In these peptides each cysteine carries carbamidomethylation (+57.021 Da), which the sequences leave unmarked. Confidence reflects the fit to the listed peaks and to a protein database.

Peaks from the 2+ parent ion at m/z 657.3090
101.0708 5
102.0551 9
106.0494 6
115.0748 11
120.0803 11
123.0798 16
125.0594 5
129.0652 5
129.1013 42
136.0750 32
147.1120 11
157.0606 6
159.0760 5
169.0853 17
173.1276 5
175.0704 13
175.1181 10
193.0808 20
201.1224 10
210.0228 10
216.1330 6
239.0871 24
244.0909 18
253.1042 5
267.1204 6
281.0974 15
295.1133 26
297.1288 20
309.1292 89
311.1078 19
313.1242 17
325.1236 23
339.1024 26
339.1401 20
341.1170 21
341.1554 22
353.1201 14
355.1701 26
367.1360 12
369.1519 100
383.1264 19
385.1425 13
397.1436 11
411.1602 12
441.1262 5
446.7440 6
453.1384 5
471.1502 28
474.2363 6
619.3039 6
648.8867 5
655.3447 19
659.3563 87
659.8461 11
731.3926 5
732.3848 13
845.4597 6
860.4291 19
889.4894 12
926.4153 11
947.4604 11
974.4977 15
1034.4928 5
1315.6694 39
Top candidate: IFRQWESSSSS (fairly confident, 90%)
Molecular formula: C57H84N16O20
Calculated mass: 1312.6048 Da
Mass error: -1.0 ppm
Backbone bonds with an ion: 6 of 10
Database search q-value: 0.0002
Protein match: Zinc finger C3HC-type protein 1 (Zc3hc1, Q80YV2)
Neutral mass: 1312.603 Da
Assignments:
- imm(Q), 101.0708
- imm(E), 102.0551
- y1, 106.0494
- imm(F), 120.0803
- y2-H2O, 175.0704
- y2, 193.0808
- y4, 367.1360
- b7++, 474.2363
- b5, 731.3926
- b6, 860.4291
- b7, 947.4604
- b8, 1034.4928

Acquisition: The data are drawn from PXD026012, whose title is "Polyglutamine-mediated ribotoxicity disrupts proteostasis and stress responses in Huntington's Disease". The study covers Homo sapiens and Mus musculus. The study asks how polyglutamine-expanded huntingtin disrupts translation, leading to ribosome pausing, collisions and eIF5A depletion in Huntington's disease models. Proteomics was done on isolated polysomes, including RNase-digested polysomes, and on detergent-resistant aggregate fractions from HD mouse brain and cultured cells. Conditions of this sample: method: HCD, Orbitrap MS/MS peak list (MaxQuant). Protease for the digest: trypsin. Note that fragments of known charge are reported as if singly charged.